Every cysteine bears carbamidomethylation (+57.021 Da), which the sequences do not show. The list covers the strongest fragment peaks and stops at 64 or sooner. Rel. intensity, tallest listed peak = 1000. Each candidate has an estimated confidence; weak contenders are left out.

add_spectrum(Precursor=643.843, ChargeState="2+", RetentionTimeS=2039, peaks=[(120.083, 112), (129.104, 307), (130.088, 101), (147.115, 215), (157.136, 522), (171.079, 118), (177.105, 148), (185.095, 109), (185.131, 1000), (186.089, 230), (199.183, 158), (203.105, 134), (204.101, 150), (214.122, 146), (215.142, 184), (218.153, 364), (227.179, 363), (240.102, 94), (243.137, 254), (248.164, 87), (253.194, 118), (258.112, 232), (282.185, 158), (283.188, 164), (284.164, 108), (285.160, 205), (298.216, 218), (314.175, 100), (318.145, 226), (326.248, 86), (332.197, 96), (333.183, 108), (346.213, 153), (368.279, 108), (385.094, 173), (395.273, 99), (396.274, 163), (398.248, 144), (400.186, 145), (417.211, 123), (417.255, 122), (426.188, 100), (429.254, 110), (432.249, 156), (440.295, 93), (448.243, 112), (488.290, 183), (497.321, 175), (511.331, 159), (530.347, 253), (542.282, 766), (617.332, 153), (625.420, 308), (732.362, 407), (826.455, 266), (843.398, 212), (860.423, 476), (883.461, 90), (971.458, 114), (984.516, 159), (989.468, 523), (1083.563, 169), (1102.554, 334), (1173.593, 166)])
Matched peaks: 147.115: y1+, 218.153: y2+, 346.213: y3+, 417.255: y4+, 488.290: y5+, 617.332: y6+, 732.362: y7+, 860.423: y8+, 989.468: y9+, 1102.554: y10+, 1173.593: y11+, 185.131: b2+, 298.216: b3+, 129.104: y1-H2O+, 130.088: y1-NH3+, 843.398: y8-NH3+, 971.458: y9-H2O+, 157.136: a2+, 314.175: internal ALE, 400.186: internal EAAQ
Putative peptide: IALEQDEAAQAK
ID confidence: near certain
Modified residues: none
Calculated monoisotopic mass: 1285.6514 Da
Share of listed intensity explained: 44%
Bond coverage: 11 of 11
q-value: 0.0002
Source protein: YlbF family regulator (RAK27_16815, A0AAW9K923)
Protein positions: 35-46
Precursor neutral mass: 1285.671 Da

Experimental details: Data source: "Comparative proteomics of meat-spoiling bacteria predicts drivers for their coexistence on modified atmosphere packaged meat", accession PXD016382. Peptides were produced with trypsin as the protease. The measurements used Q Exactive HF-X as the mass spectrometer and HCD for fragmentation.